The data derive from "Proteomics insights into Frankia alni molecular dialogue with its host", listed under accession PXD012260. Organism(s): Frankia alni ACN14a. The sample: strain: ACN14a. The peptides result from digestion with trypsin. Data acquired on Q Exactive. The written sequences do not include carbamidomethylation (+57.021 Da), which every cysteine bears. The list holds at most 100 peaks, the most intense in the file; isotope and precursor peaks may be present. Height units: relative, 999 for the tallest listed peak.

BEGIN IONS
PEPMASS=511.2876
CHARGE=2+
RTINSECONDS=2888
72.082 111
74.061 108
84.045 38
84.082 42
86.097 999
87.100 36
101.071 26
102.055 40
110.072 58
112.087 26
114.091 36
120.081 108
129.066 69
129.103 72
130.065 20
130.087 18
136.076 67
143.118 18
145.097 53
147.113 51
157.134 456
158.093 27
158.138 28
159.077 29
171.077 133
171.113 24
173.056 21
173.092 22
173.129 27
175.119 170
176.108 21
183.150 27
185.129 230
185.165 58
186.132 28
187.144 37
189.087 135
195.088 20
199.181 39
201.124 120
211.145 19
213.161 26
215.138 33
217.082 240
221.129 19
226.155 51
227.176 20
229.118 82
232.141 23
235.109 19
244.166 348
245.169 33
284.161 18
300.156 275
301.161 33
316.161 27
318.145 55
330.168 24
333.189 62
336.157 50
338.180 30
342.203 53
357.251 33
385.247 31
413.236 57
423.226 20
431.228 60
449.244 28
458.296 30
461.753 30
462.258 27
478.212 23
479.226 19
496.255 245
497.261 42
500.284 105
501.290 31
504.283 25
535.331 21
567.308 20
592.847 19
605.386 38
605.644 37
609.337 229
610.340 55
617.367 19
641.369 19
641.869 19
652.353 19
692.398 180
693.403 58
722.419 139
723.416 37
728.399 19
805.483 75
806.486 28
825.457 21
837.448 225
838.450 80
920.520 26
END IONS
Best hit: ALDLLYTGR [almost certain]
Modified residues: none; Elemental formula: C46H76N12O14; Precursor error: +0.2 ppm; Explained intensity: 56%; Cleavages seen: 7 of 8; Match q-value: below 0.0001; Taxon: Frankia alni; Order not shown by the fragments: A1-L2
Fragment ions:
- 74.061: imm T
- 86.097: imm L/I
- 87.100: imm L/I 13C
- 112.087: imm R-NH3
- 136.076: imm Y
- 157.134: a2
- 158.093: y1-NH3
- 158.138: a2 13C
- 159.077: TG internal
- 175.119: y1
- 185.129: b2
- 186.132: b2 13C
- 199.181: LL-CO internal
- 201.124: LD-CO internal
- 227.176: LL internal
- 229.118: LD internal
- 232.141: y2
- 300.156: b3
- 301.161: b3 13C
- 316.161: y3-NH3
- 333.189: y3
- 342.203: LDL internal
- 385.247: a4
- 413.236: b4
- 479.226: y4-NH3
- 496.255: y4
- 497.261: y4 13C
- 609.337: y5
- 610.340: y5 13C
- 722.419: y6
- 723.416: y6 13C
- 837.448: y7
- 838.450: y7 13C
Likely co-fragmented peptide: TDISFTLPK, charge 2, m/z 511.28; its peaks: y1 147.113, b2 217.082, y2 244.166, b3 330.168, y3 357.251, y4 458.296, y6 692.398, y7 805.483